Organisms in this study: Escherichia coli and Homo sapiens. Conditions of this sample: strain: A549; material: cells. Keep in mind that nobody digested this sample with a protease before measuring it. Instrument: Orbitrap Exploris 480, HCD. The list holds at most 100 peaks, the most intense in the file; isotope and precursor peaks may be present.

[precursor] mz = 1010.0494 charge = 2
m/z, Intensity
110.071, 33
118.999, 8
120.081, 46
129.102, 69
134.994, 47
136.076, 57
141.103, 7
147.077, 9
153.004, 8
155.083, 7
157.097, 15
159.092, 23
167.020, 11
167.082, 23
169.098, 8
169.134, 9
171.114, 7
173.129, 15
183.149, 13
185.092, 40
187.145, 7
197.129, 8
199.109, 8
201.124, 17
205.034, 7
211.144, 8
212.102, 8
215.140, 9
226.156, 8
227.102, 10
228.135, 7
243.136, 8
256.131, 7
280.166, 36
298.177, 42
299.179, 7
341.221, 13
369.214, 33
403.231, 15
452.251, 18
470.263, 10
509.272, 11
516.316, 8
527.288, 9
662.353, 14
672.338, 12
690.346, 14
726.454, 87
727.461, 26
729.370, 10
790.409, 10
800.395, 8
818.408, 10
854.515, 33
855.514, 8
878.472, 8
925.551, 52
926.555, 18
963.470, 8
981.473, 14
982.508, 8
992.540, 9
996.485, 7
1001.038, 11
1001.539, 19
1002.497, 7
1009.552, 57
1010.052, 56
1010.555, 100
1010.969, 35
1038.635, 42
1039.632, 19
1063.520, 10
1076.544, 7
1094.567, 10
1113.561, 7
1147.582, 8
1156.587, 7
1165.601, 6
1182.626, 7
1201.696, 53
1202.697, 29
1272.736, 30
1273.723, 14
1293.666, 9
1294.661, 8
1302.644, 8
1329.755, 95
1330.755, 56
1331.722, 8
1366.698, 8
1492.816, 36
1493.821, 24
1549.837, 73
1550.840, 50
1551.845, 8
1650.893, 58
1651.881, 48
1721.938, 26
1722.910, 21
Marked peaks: 403.231 -> y3 +REV, 516.316 -> y4 +L, 726.454 -> y6 +PL, 854.515 -> y7 +Q, 925.551 -> y8 +A, 1038.635 -> y9 +L, 1201.696 -> y10 +Y, 1272.736 -> y11 +A, 1329.755 -> y12 +G, 1492.816 -> y13 +Y, 1549.837 -> y14 +G, 1650.893 -> y15 +T, 1721.938 -> y16 +A, 185.092 -> b2 +PS, 298.177 -> b3 +L, 369.214 -> b4 +A, 470.263 -> b5 +T, 527.288 -> b6 +G, 690.346 -> b7 +Y, 818.408 -> b9 +GA, 981.473 -> b10 +Y, 1094.567 -> b11 +L, 1165.601 -> b12 +A, 1293.666 -> b13 +Q, 167.082 -> b2-H2O, 280.166 -> b3-H2O, 452.251 -> b5-H2O, 509.272 -> b6-H2O, 672.338 -> b7-H2O, 729.370 -> b8-H2O, 800.395 -> b9-H2O, 963.470 -> b10-H2O, 1076.544 -> b11-H2O, 1147.582 -> b12-H2O, 878.472 -> b17-NH3^2, 157.097 -> a2, 341.221 -> a4, 662.353 -> a7, 790.409 -> a9, 1001.038 -> p-H2O^2, 1001.539 -> p-NH3^2, 1010.052 -> p^2, 173.129 -> int SL-CO, 183.149 -> int PL-CO, 201.124 -> int SL, 211.144 -> int PL, 136.076 -> Y immonium, 299.179 -> b3 M+1, 727.461 -> y6 M+1, 855.514 -> y7 M+1, 926.555 -> y8 M+1, 1010.555 -> p^2 M+1, 1039.632 -> y9 M+1, 1202.697 -> y10 M+1, 1294.661 -> b13 M+1, 1330.755 -> y12 M+1, 1493.821 -> y13 M+1, 1550.840 -> y14 M+1, 1551.845 -> y14 M+2
Plausible peptides: {"PSLATGYGAYLAQPLLREV": "firm, 99%"}
Modifications: none | Elemental formula: C93H147N23O27 | Error: +0.3 ppm | Share of listed intensity explained: 71% | Protein match: Proteasome subunit beta type-4 (PSMB4, P28070) | Organism: Homo sapiens